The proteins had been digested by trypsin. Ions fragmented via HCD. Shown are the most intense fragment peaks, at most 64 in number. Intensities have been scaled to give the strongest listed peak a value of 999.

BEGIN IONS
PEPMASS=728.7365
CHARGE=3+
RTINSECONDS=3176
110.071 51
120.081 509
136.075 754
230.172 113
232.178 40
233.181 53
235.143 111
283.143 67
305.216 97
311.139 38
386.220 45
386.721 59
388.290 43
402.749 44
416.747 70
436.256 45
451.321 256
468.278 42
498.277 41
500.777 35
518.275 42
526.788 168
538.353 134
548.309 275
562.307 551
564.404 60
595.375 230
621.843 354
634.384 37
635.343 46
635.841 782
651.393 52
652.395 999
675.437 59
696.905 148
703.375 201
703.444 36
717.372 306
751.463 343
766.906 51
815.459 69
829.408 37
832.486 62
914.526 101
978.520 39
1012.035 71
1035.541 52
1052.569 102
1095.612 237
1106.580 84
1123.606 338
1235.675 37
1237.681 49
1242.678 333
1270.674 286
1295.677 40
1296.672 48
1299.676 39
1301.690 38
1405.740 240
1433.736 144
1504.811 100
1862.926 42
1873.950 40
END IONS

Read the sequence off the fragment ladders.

The precursor m/z of 728.7365 at charge 3+ translates to a neutral mass of 2183.188 Da.

Reading the y ions from the C-terminus, with water plus a proton (19.018) as the start:
y1 451.321: +432.303 = K(+304.21)
y2 538.353: +87.032 = S
y3 595.375: +57.022 = G
y4 652.395: +57.020 = G
y5 751.463: +99.068 = V
y6 914.526: +163.063 = Y
Difference between MH+ and the last y ion: 1269.67 = an open gap

Take a proton (1.007) as the start and read the b series from the N-terminus:
b(n) 703.444: +702.437 = an open gap
b(n) 832.486: +129.042 = E
b(n) 1052.569: +220.083 = a gap that fits G + Y (order open)
b(n) 1123.606: +71.037 = A
b(n) 1270.674: +147.068 = F
b(n) 1433.736: +163.062 = Y

Together the steps give <gap 702.437>E<gap 220.083>AFYVGGSK[+304.2071], with each open stretch written as its mass.

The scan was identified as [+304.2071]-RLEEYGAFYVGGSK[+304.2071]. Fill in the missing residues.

702.437: [+304.2071]-RLE, 702.435 by calculation
220.083: YG, 220.085 by calculation
Calculated mass 2183.187 Da; observed 2183.188 Da.

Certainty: 0.99
Annotation:
451.321: y1
538.353: y2
595.375: y3
652.395: y4
751.463: y5
914.526: y6
703.444: b3
832.486: b4
416.747: b4++
498.277: b5++
1052.569: b6
526.788: b6++
1123.606: b7
562.307: b7++
1270.674: b8
635.841: b8++
1433.736: b9
717.372: b9++
766.906: b10++
634.384: y4-H2O
815.459: b4-NH3
978.520: b5-NH3
1035.541: b6-NH3
518.275: b6-NH3++
1106.580: b7-NH3
1095.612: a7
1242.678: a8
1405.740: a9
283.143: int FY-CO
311.139: int FY
120.081: immonium F
136.075: immonium Y
305.216: cleaved tag